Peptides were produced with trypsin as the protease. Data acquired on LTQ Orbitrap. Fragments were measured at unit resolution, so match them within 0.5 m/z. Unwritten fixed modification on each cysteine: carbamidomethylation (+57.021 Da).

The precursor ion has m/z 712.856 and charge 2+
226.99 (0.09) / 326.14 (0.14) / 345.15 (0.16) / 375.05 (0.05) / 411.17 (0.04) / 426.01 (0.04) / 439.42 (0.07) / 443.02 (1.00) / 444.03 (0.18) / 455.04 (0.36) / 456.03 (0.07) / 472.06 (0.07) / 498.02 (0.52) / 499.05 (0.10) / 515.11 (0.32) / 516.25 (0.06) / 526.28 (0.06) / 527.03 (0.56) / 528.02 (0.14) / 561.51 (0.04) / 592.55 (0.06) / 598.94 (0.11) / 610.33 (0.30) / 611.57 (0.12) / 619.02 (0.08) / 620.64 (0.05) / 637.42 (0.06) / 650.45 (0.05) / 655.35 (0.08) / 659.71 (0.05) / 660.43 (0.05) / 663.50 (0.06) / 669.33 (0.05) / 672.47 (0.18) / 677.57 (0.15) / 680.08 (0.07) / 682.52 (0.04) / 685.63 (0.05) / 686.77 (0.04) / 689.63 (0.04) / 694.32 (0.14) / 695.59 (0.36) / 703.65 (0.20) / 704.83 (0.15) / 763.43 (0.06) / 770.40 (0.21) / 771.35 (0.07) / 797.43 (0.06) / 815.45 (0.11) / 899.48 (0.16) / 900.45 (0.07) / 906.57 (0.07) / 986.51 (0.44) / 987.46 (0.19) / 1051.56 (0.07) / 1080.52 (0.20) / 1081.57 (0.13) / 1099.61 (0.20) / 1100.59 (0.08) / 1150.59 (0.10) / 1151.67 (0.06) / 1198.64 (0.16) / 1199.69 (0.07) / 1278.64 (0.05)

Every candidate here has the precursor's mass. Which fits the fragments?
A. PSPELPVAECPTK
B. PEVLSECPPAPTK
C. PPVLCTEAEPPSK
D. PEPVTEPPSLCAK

B fits best. Ion matches (b and y): 6 for A, 15 for B, 2 for C and 3 for D.

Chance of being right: 0.99
Labelled peaks:
b2	226.99
b3	326.14
y3	345.15
b4	439.42
b5	526.28
y6	610.33
b6-H2O	637.42
b6	655.35
p-H2O 2+	703.65
y7	770.40
y7 isotope	771.35
b7-H2O	797.43
b7	815.45
y8	899.48
y8 isotope	900.45
y9	986.51
y9 isotope	987.46
b10	1080.52
y10	1099.61
y10 isotope	1100.59
y11	1198.64
y11 isotope	1199.69
b12	1278.64